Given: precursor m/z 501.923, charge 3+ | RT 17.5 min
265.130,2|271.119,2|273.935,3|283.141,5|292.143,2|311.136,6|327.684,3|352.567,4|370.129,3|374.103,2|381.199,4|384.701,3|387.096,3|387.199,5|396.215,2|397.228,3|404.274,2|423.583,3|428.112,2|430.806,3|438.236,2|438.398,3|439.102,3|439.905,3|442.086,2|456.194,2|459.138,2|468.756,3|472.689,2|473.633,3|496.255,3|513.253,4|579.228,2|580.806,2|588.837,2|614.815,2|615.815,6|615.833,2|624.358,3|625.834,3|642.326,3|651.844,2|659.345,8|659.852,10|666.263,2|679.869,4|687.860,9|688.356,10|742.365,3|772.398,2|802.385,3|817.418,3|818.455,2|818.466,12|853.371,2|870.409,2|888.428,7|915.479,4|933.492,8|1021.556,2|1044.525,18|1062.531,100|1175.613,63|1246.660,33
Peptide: EGAAIEDFKRPDR
Estimated confidence: 0.99
Molecular formula: C64H102N20O22
Bonds covered: 8 of 12
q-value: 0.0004
Fragment annotation: 387.20 (y3), 818.47 (y6), 933.49 (y7), 1062.53 (y8), 1175.61 (y9), 1246.66 (y10), 659.35 (y11^2), 439.91 (y11^3), 687.86 (y12^2), 327.68 (y5-NH3^2), 915.48 (y7-H2O), 1044.53 (y8-H2O), 614.82 (y10-H2O^2), 311.14 (b4-H2O), 496.26 (precursor-NH3^3), 659.85 (y11^2+i), 688.36 (y12^2+i)

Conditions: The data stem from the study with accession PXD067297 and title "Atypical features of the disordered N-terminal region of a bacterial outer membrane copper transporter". Sampled organism(s): Caulobacter vibrioides NA1000. Peptides were produced with trypsin as the protease. Instrument = timsTOF Pro.